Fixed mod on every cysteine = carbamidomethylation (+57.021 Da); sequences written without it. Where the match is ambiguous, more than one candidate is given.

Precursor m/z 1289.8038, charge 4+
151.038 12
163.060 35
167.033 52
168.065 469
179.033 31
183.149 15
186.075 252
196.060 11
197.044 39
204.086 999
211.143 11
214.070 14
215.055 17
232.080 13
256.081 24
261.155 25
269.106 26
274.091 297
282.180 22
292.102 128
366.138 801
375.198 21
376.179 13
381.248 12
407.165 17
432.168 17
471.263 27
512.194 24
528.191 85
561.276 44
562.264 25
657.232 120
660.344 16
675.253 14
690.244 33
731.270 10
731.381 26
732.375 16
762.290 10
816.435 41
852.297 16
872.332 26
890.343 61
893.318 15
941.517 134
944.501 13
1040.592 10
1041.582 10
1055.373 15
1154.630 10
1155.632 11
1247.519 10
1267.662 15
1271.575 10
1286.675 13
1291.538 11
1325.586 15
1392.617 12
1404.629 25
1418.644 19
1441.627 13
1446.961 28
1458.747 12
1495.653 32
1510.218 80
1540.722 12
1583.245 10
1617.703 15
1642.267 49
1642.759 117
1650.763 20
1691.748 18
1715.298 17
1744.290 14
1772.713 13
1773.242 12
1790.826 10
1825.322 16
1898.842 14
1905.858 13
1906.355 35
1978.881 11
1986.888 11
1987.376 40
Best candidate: MHYDQSQPPYYNVTAMNVPIAVWNGGK with an N-glycan of about 2076 Da, composition not settled
Assignment confidence: 90%
Other possibilities: none in contention
Measured neutral mass: 5155.186 Da
Labelled peaks: HexNAc oxonium 204.086; HexHexNAc oxonium 366.138; HexNAc-2H2O oxonium 168.065; NeuAc-H2O oxonium 274.091; HexNAc-H2O oxonium 186.075; y9 941.517; NeuAc oxonium 292.102; HexHexNAcNeuAc oxonium 657.232; Y1(2+) isotope 1642.759; Hex2HexNAc oxonium 528.191; b7 890.343; Y1(2+) 1642.267; y5 561.276; Y5(2+) isotope 1987.376; Y4(2+) isotope 1906.355; y9(2+) 471.263; y7 731.381; b2 269.106; b7-18 872.332; y3 261.155; int. PIA 282.180; y4 375.198; b3 432.168; y6 660.344; int. PI-28 183.149; b5 675.253; Y4(2+) 1905.858; Y0(2+) 1540.722; int. VPIA 381.248; int. PI 211.143; Y5(2+) 1986.888; y11 isotope 1155.632; b10 1247.519; y11 1154.630; b6 762.290; y10 1040.592

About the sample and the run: Digest: trypsin. Fragmentation = HCD.